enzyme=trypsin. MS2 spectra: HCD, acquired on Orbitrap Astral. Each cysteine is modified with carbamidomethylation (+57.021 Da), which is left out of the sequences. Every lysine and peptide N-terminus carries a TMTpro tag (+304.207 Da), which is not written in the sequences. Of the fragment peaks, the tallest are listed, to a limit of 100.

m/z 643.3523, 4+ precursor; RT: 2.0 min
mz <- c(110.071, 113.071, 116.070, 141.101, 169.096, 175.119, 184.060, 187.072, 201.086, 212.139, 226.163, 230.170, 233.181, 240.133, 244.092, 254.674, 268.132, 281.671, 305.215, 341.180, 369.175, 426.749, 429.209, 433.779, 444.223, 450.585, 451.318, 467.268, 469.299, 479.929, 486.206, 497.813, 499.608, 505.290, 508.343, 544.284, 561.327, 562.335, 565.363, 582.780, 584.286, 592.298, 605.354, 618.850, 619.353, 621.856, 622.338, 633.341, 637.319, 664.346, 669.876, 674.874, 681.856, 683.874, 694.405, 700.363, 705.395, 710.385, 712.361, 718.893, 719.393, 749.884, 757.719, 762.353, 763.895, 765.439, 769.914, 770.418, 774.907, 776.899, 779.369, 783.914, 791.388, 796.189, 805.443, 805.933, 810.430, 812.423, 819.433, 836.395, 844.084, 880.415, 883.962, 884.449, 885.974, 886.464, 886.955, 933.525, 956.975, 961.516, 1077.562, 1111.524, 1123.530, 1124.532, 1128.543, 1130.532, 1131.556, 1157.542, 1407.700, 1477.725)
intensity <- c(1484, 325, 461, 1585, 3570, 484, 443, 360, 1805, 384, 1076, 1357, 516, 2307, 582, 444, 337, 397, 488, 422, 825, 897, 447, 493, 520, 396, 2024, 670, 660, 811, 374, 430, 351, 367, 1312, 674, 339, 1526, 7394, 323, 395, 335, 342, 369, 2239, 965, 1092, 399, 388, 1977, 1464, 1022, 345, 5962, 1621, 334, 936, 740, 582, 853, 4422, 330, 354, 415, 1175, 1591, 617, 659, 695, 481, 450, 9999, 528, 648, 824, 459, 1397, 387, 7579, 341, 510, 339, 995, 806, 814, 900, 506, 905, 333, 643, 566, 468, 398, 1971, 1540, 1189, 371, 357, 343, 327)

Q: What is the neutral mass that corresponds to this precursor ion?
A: Result 2569.380 Da; calc: (m/z − 1.00728) × 4.

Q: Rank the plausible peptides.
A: KEAGEGGEAEAPAAEGGK, probability 99%

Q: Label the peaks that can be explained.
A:
y(1)	451.318
y(1)++	226.163
y(2)	508.343
y(2)++	254.674
y(3)	565.363
y(4)	694.405
y(5)	765.439
y(7)	933.525
y(7)++	467.268
b(2)++	433.779
b(3)++	469.299
b(4)++	497.813
b(5)++	562.335
b(7)++	619.353
b(8)++	683.874
b(9)++	719.393
b(10)++	783.914
b(11)++	819.433
b(8)-H2O++	674.874
b(9)-H2O++	710.385
b(10)-H2O++	774.907
b(11)-H2O++	810.430
internal-AP-CO	141.101
internal-AP	169.096
internal-GE	187.072
internal-EA	201.086
internal-APA	240.133
internal-GEG	244.092
internal-AEAP	369.175
tag ion	305.215

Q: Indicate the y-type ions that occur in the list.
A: y1, y2, y3, y4, y5 and y7.